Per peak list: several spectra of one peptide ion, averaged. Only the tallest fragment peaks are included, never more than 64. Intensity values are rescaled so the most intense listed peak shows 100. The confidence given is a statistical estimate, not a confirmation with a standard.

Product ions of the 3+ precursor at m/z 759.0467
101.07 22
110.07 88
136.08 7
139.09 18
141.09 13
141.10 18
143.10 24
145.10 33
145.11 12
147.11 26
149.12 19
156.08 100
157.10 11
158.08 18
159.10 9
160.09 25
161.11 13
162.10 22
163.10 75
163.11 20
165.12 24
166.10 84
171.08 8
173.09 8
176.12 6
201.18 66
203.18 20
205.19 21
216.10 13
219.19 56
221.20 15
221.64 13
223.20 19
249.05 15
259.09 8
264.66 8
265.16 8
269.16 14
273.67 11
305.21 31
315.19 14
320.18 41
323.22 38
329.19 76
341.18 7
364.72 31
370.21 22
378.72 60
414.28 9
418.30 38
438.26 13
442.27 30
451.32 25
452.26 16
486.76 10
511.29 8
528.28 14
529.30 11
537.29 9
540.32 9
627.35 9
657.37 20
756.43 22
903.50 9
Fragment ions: 156.08: y1 +H; 269.16: y2 +I; 370.21: y3 +T; 540.32: y5 +AV; 627.35: y6 +S; 442.27: b1 +(+304.21)-H; 221.64: b1++; 529.30: b2 +S; 265.16: b2++; 657.37: b3 +Q; 329.19: b3++; 756.43: b4 +V; 378.72: b4++; 903.50: b5 +F; 452.26: b5++; 511.29: b2-H2O; 320.18: b3-H2O++; 486.76: b6-H2O++; 537.29: b7-H2O++; 414.28: a1; 101.07: Imm-Q; 110.07: Imm-H; 305.21: whole tag
Best match: (+304.21)-HSQVFSTAEDNQSAVTIH - high
Mods: an iTRAQ 8-plex tag on the N-terminus
Explained intensity: 41%
Backbone bonds with an ion: 10 of 17

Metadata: Source organism: Escherichia coli. Fragment ions were generated by HCD.